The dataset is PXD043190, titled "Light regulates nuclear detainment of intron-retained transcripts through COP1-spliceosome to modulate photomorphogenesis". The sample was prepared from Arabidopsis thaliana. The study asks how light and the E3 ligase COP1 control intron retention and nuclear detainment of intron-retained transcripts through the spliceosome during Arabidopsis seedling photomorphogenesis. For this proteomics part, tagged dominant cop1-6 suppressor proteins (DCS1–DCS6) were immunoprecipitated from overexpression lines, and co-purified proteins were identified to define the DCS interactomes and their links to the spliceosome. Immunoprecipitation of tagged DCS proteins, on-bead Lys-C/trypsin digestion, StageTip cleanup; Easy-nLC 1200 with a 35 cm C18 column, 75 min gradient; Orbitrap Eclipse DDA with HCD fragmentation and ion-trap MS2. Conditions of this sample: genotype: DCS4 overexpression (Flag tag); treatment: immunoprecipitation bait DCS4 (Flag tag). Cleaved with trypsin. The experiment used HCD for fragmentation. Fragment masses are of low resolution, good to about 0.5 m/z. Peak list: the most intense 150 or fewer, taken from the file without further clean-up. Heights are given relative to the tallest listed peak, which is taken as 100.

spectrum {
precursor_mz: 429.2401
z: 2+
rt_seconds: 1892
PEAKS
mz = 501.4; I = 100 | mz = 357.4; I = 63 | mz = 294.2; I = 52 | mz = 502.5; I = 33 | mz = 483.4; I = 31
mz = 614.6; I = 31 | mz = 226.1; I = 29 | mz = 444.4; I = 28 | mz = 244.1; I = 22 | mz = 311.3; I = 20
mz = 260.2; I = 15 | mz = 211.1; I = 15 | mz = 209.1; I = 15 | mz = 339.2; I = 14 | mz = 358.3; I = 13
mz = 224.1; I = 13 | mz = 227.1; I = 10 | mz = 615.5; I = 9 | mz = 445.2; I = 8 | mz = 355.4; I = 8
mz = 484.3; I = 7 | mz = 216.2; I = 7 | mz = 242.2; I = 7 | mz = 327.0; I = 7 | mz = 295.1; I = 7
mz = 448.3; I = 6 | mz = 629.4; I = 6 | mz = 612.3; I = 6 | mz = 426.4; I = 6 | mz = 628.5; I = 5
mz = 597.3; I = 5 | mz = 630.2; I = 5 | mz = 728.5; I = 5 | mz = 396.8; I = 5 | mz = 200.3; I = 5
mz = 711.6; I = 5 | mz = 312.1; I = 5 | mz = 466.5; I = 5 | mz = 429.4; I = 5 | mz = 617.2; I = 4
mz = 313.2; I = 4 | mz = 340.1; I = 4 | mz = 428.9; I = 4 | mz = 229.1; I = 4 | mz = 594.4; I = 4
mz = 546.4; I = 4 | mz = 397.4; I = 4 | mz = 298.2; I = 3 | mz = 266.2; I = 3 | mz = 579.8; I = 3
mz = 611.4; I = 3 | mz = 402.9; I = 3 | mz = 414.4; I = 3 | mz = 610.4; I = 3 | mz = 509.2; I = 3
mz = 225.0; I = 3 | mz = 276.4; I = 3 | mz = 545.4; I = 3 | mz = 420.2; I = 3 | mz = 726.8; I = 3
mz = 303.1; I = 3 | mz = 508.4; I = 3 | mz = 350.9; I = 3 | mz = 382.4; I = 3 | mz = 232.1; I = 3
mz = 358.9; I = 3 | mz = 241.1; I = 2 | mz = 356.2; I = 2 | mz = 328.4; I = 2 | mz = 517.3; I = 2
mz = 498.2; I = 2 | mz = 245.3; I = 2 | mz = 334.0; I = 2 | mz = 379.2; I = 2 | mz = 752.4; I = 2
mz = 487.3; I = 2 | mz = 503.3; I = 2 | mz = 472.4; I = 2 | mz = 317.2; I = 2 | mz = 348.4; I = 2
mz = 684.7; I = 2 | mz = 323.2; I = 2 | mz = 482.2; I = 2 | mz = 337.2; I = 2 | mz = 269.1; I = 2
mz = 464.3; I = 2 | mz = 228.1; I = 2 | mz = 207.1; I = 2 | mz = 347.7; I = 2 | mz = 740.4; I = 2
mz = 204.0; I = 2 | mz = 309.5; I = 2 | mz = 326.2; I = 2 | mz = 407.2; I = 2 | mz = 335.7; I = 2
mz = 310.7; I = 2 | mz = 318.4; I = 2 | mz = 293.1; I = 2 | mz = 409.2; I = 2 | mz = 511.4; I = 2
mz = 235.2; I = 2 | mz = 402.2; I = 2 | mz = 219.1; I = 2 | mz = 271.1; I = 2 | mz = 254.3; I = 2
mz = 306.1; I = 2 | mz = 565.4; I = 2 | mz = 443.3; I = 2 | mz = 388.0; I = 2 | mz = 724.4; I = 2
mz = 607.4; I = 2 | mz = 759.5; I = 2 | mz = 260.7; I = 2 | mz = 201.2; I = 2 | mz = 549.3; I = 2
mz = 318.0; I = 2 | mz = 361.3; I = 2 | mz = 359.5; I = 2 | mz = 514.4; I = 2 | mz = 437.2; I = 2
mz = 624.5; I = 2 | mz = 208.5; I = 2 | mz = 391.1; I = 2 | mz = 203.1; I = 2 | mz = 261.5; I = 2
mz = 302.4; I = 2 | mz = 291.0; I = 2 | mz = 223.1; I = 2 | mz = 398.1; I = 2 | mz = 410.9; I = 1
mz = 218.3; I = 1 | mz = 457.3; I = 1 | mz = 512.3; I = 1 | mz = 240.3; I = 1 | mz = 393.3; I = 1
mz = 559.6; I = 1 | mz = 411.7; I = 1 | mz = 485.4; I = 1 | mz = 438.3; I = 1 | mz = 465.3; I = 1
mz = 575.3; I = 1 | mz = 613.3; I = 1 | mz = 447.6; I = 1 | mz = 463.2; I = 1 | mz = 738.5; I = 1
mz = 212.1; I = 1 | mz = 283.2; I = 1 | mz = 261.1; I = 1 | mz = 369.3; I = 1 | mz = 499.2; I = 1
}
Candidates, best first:
#1 ENIGSPLK	99%
PTMs: none | Monoisotopic mass: 856.4654 Da | Matched intensity: 43% | Bonds covered: 5 of 7 | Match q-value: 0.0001 | From protein: AT4g12340/T4C9_180 (At4g12340, Q9STH7) | Protein positions: 139-146 | Taxon: Arabidopsis thaliana | Residues the ladder does not order: S5-P6, L7-K8
Marked peaks:
- y2 +LK, 260.2
- y4 +SP, 444.4
- y5 +G, 501.4
- y6 +I, 614.6
- y7 +N, 728.5
- b2 +EN, 244.1
- b4 +IG, 414.4
- y4-H2O, 426.4
- b2-H2O, 226.1
- a2, 216.2
- b3-H2O or y3-H2O, 339.2
- y3 or b3, 357.4
- y4 isotope, 445.2
- y5 isotope, 502.5
- y6 isotope, 615.5